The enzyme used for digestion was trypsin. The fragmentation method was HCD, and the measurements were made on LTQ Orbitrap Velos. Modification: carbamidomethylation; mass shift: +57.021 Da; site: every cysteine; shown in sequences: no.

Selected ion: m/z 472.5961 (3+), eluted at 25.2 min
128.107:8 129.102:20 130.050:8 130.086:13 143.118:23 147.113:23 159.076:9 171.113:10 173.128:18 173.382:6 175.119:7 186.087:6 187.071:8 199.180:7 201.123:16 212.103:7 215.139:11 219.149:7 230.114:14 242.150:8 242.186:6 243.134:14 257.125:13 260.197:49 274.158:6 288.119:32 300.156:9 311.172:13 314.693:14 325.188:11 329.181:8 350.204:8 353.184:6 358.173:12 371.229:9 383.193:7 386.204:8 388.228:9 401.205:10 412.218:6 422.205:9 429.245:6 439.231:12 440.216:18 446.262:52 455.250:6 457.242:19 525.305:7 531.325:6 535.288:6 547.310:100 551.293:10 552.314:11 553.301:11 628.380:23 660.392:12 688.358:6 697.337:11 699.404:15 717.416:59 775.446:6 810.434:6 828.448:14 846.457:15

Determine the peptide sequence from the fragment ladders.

Precursor m/z 472.5961, charge 3+, neutral mass 1414.766 Da.

The y ladder begins at 19.018 (water plus a proton) and is read from the C-terminus:
y1 147.113: +128.095 = K
y2 260.197: +113.084 = L/I
y ion 446.262: +186.065 = a gap that fits W, or A + D, or E + G (order open)
y ion 547.310: +101.048 = T
y ion 660.392: +113.082 = L/I
y ion 717.416: +57.024 = G
y ion 846.457: +129.041 = E
Last y ion to whole peptide (MH+): 569.32 = an open gap

b series, reading in from the N-terminus, initial value a proton (1.007):
b2 201.123: +200.116 = a gap that fits L/I + S, or T + V (order open)
b3 329.181: +128.058 = Q
b4 386.204: +57.023 = G
b5 457.242: +71.038 = A

Given the precursor mass, the b ion at 457.242 and the y ion at 846.457 break bonds that are 113.08 apart: L/I

Combined: [gap 200.116]QGALEGLT[gap 186.065]LK. These steps give only the mass of each gap. Leu and Ile weigh the same, so both are written L.

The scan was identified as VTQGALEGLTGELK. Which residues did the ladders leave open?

- VT: calculated 200.116, observed 200.116
- GE: calculated 186.064, observed 186.065
Its calculated mass is 1414.767 Da, and the precursor gives 1414.766.

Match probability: 0.99
Assigned peaks: y1-H2O (129.102) | y1-NH3 (130.086) | internal GL-CO (143.118) | y1 (147.113) | internal TG (159.076) | internal GL (171.113) | a2 (173.128) | internal QG (186.087) | internal EG (187.071) | b2 (201.123) | internal TQ-H2O (212.103) | internal LT (215.139) | internal TQ (230.114) | internal GAL (242.150) | y2-H2O (242.186) | internal LE (243.134) | internal QGA (257.125) | y2 (260.197) | y5(2+) (274.158) | internal TGE (288.119) | internal LEG (300.156) | b3-H2O (311.172) | b3 (329.181) | y7-H2O(2+) (350.204) | internal TQGA (358.173) | y3-H2O (371.229) | b4 (386.204) | internal EGLT (401.205) | a5 (429.245) | b5-H2O (439.231) | b5-NH3 (440.216) | y4 (446.262) | b5 (457.242) | y5 (547.310) | b6-H2O (552.314) | b6-NH3 (553.301) | y6 (660.392) | y7-H2O (699.404) | y7 (717.416) | y8-H2O (828.448) | y8 (846.457)